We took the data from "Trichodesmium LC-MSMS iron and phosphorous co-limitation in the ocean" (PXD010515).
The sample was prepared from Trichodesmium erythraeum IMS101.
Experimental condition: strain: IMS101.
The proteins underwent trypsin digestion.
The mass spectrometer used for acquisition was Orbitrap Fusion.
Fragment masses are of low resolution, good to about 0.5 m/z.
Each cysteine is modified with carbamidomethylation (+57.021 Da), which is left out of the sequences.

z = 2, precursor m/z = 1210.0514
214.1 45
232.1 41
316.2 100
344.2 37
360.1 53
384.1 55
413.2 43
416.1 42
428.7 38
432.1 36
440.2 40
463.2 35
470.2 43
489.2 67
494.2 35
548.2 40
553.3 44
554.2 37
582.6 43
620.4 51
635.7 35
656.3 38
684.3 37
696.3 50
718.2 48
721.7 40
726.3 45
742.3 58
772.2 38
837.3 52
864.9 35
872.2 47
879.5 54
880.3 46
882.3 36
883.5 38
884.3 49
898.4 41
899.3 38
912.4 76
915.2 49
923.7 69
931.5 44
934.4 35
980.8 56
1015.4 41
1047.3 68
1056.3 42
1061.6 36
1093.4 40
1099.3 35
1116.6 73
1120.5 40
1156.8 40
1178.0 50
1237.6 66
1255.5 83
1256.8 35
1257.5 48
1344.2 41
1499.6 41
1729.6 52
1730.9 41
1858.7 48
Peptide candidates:
1. SDLFVETQDEDEVYELQFGR - 0.90
PTMs: none; Formula: C106H155N25O40; Monoisotopic mass: 2418.0863 Da; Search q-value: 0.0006; From protein: Ferredoxin (2Fe-2S) (Tery_0754, Q117Z2); Order not shown by the fragments: S1-L3, V5-E6, T7-Q8, D9-E10, D11-V13, Y14-E15, L16-F18, G19-R20
What each peak is:
214.1 y2-H2O
232.1 y2
316.2 b3
463.2 b4
489.2 y4-H2O
620.4 y5
864.9 y14 2+
912.4 y7
1255.5 y10
1499.6 y12